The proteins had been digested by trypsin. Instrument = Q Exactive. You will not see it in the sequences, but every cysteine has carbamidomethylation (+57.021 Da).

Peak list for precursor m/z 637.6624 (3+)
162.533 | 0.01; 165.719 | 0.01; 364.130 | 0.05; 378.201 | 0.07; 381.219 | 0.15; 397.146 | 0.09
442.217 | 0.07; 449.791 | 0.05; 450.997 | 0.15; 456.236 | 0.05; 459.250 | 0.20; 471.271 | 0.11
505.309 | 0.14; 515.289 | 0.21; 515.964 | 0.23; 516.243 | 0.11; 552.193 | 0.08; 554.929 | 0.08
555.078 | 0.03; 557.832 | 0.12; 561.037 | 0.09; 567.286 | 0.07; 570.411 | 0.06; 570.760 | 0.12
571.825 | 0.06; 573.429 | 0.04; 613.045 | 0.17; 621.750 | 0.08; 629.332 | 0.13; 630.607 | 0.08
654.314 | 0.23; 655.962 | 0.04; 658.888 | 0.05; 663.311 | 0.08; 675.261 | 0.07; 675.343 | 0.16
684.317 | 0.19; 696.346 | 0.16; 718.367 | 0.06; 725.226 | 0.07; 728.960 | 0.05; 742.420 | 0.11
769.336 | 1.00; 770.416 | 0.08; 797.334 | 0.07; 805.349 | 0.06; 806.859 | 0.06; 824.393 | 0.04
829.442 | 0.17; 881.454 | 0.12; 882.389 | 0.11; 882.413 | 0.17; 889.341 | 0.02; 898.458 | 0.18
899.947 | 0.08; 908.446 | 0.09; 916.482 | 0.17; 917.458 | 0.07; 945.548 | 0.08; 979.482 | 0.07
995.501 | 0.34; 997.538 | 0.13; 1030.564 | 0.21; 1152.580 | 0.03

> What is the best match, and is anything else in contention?
LSNKGELSSLLDSDAYAK
Est. probability: 99%

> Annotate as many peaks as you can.
y3 = 381.219 | b10++ = 515.289 | y5 = 567.286 | b11++ = 571.825 | b6 = 629.332 | y6 = 654.314 | b7 = 742.420 | y7 = 769.336 | b8 = 829.442 | y8 = 882.413 | b9-H2O = 898.458 | b9 = 916.482 | y9 = 995.501

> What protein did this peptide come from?
Glycine cleavage system H protein (GCSHp, A8HYD5), residues 137 to 154 (other genes whose proteins hold it: 1).